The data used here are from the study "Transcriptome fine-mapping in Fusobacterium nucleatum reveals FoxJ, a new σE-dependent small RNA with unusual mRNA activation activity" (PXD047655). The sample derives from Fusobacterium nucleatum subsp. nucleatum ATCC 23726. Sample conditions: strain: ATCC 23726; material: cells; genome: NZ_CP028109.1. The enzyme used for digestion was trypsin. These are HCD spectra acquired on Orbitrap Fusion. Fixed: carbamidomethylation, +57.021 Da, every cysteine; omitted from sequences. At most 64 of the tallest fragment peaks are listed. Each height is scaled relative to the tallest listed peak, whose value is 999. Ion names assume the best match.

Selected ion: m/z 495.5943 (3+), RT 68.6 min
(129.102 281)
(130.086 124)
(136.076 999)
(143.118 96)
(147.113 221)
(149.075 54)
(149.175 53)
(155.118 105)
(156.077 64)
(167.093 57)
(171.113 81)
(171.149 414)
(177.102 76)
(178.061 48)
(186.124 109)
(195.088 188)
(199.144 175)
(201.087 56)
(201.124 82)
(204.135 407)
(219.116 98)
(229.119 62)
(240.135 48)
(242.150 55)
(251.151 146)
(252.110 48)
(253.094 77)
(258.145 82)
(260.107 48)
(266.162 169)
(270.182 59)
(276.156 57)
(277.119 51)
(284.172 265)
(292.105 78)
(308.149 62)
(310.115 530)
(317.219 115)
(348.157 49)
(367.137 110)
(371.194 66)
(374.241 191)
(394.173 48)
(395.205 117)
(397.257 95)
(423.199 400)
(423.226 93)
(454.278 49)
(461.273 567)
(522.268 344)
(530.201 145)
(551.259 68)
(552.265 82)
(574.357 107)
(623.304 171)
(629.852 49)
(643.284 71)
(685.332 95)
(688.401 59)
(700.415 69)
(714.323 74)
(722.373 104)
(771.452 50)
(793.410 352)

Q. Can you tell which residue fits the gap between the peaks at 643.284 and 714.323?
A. The gap amounts to 71.039; the matching residue is alanine (A) at residue mass 71.037.

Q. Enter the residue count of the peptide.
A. The peptide has 14 residues.

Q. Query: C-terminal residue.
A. Lysine [K].

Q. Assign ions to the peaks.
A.
m/z 129.102: y1-H2O
m/z 130.086: y1-NH3
m/z 136.076: immonium Y
m/z 147.113: y1
m/z 252.110: internal GGH
m/z 260.107: b3-H2O
m/z 266.162: y2-H2O
m/z 284.172: y2
m/z 310.115: internal GHD
m/z 367.137: internal GGHD
m/z 371.194: internal DLAA
m/z 397.257: y3
m/z 423.199: internal GHDL
m/z 530.201: b5
m/z 643.284: b6
m/z 700.415: y6
m/z 714.323: b7
m/z 771.452: y7

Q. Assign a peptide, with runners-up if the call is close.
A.
1. YGGHDLAAGFVIHK: firm
Apparently also in the isolation window: VVAVAEFEK (2+), giving b2 199.144, b3 270.182, y2 276.156, y3 423.226, y4 552.265, y5 623.304, y6 722.373, y7 793.410